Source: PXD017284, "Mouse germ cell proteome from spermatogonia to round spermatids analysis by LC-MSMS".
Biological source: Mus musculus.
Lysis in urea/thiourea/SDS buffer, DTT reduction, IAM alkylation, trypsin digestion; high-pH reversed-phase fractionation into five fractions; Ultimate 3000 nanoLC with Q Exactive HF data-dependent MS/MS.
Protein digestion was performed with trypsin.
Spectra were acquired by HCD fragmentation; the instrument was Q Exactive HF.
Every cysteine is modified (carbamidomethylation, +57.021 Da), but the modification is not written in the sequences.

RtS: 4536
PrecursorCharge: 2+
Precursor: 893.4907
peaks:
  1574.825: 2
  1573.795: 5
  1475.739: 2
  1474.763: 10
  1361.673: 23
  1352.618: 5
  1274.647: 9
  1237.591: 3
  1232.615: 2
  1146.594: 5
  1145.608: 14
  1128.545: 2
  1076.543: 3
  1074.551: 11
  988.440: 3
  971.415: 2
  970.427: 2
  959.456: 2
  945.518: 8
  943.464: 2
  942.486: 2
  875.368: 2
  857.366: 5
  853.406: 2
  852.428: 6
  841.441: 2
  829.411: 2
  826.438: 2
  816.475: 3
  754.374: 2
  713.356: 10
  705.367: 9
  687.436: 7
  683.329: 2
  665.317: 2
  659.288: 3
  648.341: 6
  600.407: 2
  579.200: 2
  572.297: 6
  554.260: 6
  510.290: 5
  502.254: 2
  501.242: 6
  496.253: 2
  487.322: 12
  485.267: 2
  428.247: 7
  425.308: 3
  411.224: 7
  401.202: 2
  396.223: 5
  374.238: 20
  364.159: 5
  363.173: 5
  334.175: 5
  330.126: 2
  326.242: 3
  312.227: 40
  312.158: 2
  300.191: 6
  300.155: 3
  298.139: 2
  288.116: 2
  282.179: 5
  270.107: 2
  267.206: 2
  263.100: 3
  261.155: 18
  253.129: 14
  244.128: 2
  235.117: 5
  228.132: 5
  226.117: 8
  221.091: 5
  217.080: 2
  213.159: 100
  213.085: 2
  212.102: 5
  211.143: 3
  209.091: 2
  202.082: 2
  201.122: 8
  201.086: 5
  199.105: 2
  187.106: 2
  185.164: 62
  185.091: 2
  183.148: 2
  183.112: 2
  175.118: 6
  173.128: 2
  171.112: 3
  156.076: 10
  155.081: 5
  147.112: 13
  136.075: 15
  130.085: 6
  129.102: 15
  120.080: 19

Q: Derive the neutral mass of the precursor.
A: 1784.967 Da, obtained as 2 × (m/z − 1.00728).

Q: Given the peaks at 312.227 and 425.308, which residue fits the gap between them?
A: Observed difference: 113.081. Matching residue: leucine or isoleucine (L/I). Residue mass: 113.084.

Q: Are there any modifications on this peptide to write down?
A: The answer is no.

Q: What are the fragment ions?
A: b2 at 213.16, a2 at 185.16, b3 at 312.23, y12 at 1361.67, y3 at 374.24, y2 at 261.16, y1-H2O at 129.10, y10 at 1145.61, y1 at 147.11, y4 at 487.32, y9 at 1074.55, y13 at 1474.76, y11 at 1274.65, internal-LS at 201.12, y8 at 945.52, y6 at 687.44, y1-NH3 at 130.09, internal-VLS at 300.19, internal-EA at 201.09, internal-LN at 228.13, internal-VLS-H2O at 282.18, y7 at 816.48, b4 at 425.31, internal-IVL at 326.24, internal-LS-CO at 173.13, internal-SE at 217.08, internal-LS-H2O at 183.11, internal-EAE at 330.13, internal-LSEA at 401.20, internal-SEA at 288.12, y5 at 600.41, internal-SEA-H2O at 270.11, y2-NH3 at 244.13

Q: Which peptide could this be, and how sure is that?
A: VIVLSEAEEESLILNK
How sure: near certain

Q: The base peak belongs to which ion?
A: At m/z 213.159: b2, corresponding to the first 2 residues (VI), charge 1+.